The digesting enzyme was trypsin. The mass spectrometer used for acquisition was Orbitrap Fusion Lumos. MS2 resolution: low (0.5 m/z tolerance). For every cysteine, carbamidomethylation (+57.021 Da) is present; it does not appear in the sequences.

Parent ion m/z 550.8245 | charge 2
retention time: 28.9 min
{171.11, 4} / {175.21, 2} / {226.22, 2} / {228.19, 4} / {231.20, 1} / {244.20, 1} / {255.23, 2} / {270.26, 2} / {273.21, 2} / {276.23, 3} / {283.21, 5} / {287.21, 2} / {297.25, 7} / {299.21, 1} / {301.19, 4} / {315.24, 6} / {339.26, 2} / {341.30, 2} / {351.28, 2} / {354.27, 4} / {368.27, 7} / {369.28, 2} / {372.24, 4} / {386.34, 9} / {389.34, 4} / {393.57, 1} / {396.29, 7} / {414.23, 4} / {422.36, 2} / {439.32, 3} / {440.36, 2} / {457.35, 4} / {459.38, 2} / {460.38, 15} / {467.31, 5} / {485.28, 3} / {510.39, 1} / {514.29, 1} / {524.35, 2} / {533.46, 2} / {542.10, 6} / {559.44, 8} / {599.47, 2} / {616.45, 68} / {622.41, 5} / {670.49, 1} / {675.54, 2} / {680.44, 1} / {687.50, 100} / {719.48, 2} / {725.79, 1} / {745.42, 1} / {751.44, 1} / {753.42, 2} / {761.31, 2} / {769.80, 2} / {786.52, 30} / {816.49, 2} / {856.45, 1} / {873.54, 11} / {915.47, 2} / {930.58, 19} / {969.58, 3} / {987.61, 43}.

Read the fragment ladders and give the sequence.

The precursor, m/z 550.8245 with charge state 2+, has neutral mass 1099.634 Da.

Starting from water plus a proton (19.018), the y series reads from the C-terminus:
y1 175.21: +156.19 = R
y2 276.23: +101.02 = T
y3 389.34: +113.11 = L/I
y4 460.38: +71.04 = A
y5 559.44: +99.06 = V
y6 616.45: +57.01 = G
y7 687.50: +71.05 = A
y8 786.52: +99.02 = V
y9 873.54: +87.02 = S
y10 930.58: +57.04 = G
y11 987.61: +57.03 = G
The last y ion falls 113.03 short of MH+, which corresponds to L/I

The b-ion series, read from the N-terminus, with a start of 1.007 (one proton):
b2 171.11: +170.10 = perhaps A + V, or G + L/I (order unknown)
b3 228.19: +57.08 = G
b4 315.24: +87.05 = S
b5 414.23: +98.99 = V
b6 485.28: +71.05 = A

The match is the peptide LGGSVAGVAITR. Its calculated mass is 1099.635 Da. Telling L from I takes more than these masses.

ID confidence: almost certain, 99%
Peak identities: 171.11 [b2] | 175.21 [y1] | 228.19 [b3] | 276.23 [y2] | 297.25 [b4-18] | 315.24 [b4] | 372.24 [y3-17] | 386.34 [a5] | 389.34 [y3] | 396.29 [b5-18] | 414.23 [b5] | 460.38 [y4] | 467.31 [b6-18] | 485.28 [b6] | 524.35 [b7-18] | 559.44 [y5] | 616.45 [y6] | 687.50 [y7] | 786.52 [y8] | 873.54 [y9] | 930.58 [y10] | 969.58 [y11-18] | 987.61 [y11]